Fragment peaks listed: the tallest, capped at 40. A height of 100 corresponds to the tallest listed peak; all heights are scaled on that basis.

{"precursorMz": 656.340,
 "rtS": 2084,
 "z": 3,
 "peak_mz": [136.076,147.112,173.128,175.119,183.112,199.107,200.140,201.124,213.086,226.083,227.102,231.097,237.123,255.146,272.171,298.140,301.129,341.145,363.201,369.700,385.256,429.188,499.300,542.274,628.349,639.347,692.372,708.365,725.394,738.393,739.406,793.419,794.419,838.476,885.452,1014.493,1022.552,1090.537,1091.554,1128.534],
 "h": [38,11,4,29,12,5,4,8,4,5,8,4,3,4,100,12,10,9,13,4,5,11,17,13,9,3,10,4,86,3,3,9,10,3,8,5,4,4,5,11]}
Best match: HYQLLTEENIPENPLR picked at isotope +1 (0.90)
Monoisotopic mass: 1964.9956 Da; Bond coverage: 11 of 15; Protein: Signal transducer and activator of transcription 2 (STAT2, P52630); Organism: Homo sapiens; Observed mass: 1965.998 Da (M+1 peak)
Fragment annotation:
175.12,y1
385.26,y3
499.30,y4
628.35,y5
725.39,y6
363.20,y6 2+
838.48,y7
301.13,b2
429.19,b3
542.27,b4
885.45,b7
1014.49,b8
1128.53,b9
708.37,y6-NH3
738.39,b6-H2O
369.70,b6-H2O 2+
199.11,internal PE-CO
213.09,internal TE-H2O
227.10,internal PE
231.10,internal TE
341.15,internal PEN
136.08,immonium Y

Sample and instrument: This one is from Homo sapiens. Recorded for this sample: material: lung tissue; clinical group: lung squamous cell carcinoma tumor; method: label-free LC-MS/MS, Q Exactive, basic reversed-phase fractionation; fraction: bRPLC fraction 06. Protease for the digest: trypsin. For these spectra the fragmentation method was HCD.